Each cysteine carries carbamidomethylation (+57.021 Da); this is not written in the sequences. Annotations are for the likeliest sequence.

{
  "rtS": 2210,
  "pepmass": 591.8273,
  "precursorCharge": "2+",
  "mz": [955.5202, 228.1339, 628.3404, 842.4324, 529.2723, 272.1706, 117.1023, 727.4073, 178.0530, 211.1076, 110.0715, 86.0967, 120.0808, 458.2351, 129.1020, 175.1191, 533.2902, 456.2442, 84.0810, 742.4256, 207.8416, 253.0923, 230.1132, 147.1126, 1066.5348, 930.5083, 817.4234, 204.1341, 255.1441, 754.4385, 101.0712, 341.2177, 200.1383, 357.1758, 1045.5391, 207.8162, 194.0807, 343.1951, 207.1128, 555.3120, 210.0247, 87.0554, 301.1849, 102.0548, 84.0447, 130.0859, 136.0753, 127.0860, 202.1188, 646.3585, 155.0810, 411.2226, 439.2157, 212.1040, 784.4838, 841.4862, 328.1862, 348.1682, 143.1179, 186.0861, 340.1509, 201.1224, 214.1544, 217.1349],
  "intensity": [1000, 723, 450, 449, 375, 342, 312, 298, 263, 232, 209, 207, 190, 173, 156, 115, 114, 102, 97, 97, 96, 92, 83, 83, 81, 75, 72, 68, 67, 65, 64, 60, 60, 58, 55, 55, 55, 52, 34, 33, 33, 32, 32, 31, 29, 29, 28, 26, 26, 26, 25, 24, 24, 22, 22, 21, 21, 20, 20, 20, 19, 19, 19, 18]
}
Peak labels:
175.1191,y1 +R
272.1706,y2 +P
458.2351,y4 +GE
529.2723,y5 +A
628.3404,y6 +V
727.4073,y7 +V
842.4324,y8 +D
955.5202,y9 +L
228.1339,b2 +VQ
341.2177,b3 +L
456.2442,b4 +D
555.3120,b5 +V
255.1441,y2-NH3
533.2902,y10-H2O++
211.1076,b2-NH3
439.2157,b4-NH3
200.1383,a2
328.1862,LDV internal
357.1758,QLD internal
84.0447,immonium E-H2O
86.0967,immonium L/I
101.0712,immonium Q
102.0548,immonium E
Proposed sequence: VQLDVVAGEPR
Match probability: 99%
Chemical formula: C51H87N15O17
Theoretical neutral mass: 1181.6404 Da
Intensity explained: 64%
Bonds covered: 8 of 10
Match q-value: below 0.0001
Order taken from the database: V1-Q2, G8-E9

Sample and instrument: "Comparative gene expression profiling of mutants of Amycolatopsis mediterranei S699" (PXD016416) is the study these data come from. Taxon: Amycolatopsis mediterranei S699. Sample conditions: material: cells. Enzyme used for proteolysis: trypsin. Acquired on Q Exactive.